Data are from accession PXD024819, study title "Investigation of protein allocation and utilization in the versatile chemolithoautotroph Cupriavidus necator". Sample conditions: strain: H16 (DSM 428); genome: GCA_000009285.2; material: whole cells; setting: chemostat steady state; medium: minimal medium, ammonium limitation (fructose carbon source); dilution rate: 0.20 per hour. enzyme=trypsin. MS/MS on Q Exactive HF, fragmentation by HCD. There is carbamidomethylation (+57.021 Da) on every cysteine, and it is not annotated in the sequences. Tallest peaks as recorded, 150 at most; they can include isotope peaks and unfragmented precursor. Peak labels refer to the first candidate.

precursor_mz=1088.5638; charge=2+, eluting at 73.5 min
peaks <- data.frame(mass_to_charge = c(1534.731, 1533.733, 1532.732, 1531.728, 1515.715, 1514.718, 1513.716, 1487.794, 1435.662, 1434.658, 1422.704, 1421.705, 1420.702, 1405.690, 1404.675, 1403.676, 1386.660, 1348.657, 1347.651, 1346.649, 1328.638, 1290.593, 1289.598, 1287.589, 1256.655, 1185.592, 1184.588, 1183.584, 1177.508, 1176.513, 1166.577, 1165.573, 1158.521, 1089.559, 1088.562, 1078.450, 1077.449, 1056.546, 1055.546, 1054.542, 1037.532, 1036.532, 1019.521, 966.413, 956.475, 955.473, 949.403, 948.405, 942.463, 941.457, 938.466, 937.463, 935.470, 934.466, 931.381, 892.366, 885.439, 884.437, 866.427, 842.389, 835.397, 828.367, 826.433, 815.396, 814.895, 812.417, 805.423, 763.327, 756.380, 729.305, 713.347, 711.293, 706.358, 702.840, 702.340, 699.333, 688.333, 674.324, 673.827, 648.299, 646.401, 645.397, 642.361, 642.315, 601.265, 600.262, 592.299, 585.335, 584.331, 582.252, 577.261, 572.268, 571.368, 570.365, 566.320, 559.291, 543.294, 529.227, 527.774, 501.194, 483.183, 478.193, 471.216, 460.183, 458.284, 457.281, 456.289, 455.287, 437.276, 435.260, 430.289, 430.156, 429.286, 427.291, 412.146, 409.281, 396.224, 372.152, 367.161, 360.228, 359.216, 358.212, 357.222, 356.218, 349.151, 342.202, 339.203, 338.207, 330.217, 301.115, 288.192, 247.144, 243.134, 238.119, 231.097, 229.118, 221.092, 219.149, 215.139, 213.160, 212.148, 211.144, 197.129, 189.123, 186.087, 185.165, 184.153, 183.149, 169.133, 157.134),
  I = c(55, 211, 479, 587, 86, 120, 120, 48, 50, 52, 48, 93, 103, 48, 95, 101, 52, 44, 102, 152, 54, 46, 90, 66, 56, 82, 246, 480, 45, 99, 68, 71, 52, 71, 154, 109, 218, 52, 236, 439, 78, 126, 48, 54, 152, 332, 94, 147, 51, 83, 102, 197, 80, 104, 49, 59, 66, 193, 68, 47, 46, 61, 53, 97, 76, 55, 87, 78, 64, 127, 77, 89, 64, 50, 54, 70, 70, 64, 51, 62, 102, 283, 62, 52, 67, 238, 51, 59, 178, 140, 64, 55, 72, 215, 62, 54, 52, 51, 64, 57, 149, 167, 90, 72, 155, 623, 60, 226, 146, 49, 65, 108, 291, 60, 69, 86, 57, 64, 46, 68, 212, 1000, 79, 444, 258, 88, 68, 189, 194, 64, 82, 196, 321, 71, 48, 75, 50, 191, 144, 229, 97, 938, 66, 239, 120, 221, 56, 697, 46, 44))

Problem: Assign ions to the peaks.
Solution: y2 at 189.123, a2 at 215.139, b2 at 243.134, y3 at 288.192, int. N[+0.9840]GQ at 301.115, b3-H2O at 338.207, int. QPL at 339.203, int. LVE at 342.202, int. YGQ at 349.151, b3 at 356.218, b3 M+1 at 357.222, int. PLF at 358.212, int. PLF M+1 at 359.216, int. LFV at 360.228, int. N[+0.9840]GQA at 372.152, int. GQPL at 396.224, a4 at 427.291, int. EN[+0.9840]GQ at 430.156, y4 at 435.260, b4-H2O at 437.276, b4 at 455.287, b4 M+1 at 456.289, int. PLFV at 457.281, int. PLFV M+1 at 458.284, int. EYGQ at 478.193, b5-H2O at 566.320, int. PLFVI at 570.365, int. PLFVI M+1 at 571.368, b5 at 584.331, b5 M+1 at 585.335, y6 at 645.397, y6 M+1 at 646.401, b7 at 756.380, b8-H2O at 866.427, b8 at 884.437, b8 M+1 at 885.439, b9-H2O at 937.463, b9-H2O M+1 at 938.466, b9 at 955.473, b9 M+1 at 956.475, b10-H2O at 1036.532, b10-H2O M+1 at 1037.532, b10 at 1054.542, b10 M+1 at 1055.546, b10 M+2 at 1056.546, precursor++ at 1088.562, b11-H2O at 1165.573, b11-H2O M+1 at 1166.577, b11 at 1183.584, b11 M+1 at 1184.588, b11 M+2 at 1185.592, b12-H2O at 1328.638, b12 at 1346.649, b12 M+1 at 1347.651, b12 M+2 at 1348.657, b13 at 1403.676, b13 M+1 at 1404.675, b13 M+2 at 1405.690, b14-H2O at 1513.716, b14-H2O M+1 at 1514.718, b14-H2O M+2 at 1515.715, b14 at 1531.728, b14 M+1 at 1532.732, b14 M+2 at 1533.733, b14 M+3 at 1534.731

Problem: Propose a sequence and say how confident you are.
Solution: EILVEN[+0.9840]GQAVEYGQPLFVIG
Match probability: 95%

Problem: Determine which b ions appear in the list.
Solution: b2, b3, b4, b5, b7, b8, b9, b10, b11, b12, b13 and b14.

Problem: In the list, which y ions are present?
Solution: y2, y3, y4 and y6.

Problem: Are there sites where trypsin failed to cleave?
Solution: Zero.

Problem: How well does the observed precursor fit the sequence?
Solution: The calculated m/z comes out at 1088.5623, for an error of +1.4 ppm.